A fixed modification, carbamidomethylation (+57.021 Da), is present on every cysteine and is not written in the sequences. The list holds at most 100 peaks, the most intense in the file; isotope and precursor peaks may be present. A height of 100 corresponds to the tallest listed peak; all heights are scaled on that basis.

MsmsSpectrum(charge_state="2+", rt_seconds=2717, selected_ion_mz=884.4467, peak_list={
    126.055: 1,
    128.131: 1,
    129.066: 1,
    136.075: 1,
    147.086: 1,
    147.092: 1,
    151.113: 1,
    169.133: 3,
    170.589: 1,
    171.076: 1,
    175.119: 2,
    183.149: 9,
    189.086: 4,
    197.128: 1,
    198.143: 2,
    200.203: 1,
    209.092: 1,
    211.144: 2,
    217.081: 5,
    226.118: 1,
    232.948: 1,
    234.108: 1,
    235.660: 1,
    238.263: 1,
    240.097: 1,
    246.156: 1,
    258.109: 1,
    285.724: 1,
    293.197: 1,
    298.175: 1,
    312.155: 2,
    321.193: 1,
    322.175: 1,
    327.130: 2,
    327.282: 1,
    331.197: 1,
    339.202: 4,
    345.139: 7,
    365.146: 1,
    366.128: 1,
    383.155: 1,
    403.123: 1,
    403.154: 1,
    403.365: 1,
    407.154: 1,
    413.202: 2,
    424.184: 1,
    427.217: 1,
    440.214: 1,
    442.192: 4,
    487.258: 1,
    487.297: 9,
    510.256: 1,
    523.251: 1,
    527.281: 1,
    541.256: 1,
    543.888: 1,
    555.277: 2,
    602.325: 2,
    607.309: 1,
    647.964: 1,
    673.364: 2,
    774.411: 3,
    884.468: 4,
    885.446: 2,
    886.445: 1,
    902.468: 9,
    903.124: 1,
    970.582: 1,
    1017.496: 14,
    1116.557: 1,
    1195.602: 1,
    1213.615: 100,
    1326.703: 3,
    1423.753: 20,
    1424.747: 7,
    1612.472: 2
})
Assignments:
  175.119 y1
  246.156 y2
  487.297 y4
  602.325 y5
  673.364 y6
  774.411 y7
  902.468 y8
  1017.496 y9
  1116.557 y10
  1213.615 y11
  607.309 y11^2
  1326.703 y12
  1423.753 y13
  217.081 b2
  345.139 b3
  442.192 b4
  555.277 b5
  1195.602 y11-H2O
  327.130 b3-H2O
  424.184 b4-H2O
  189.086 a2
  527.281 a5
  169.133 int(PV-CO)
  183.149 int(PI-CO)
  197.128 int(PV)
  211.144 int(PI)
  226.118 int(QP)
  240.097 int(EQ-H2O)
  258.109 int(EQ)
  312.155 int(PVD)
  339.202 int(QPI)
  440.214 int(PVDQ)
  1424.747 y13 13C
Peptide: SEQPIPVDQTADQIAR (firm)
PTMs: none
Chemical formula: C74H122N22O28
Calculated monoisotopic mass: 1766.8799 Da
Explained intensity: 87%
Backbone bonds with an ion: 13 of 15
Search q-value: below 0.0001
From protein: Collagen IV NC1 domain-containing protein (A0A5K4EZW0)
Organism: Schistosoma mansoni
Order taken from the database: S1-E2, Q13-I14

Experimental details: The sample analysed here came from Schistosoma mansoni. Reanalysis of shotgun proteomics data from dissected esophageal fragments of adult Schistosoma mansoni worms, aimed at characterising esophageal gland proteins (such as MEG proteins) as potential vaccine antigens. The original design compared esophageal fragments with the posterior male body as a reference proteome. Sample details: material: esophageal fragment of adult worm; time: adult, 45 days after mouse infection. Digestion enzyme: trypsin. Measurements were performed with Q Exactive HF as the instrument.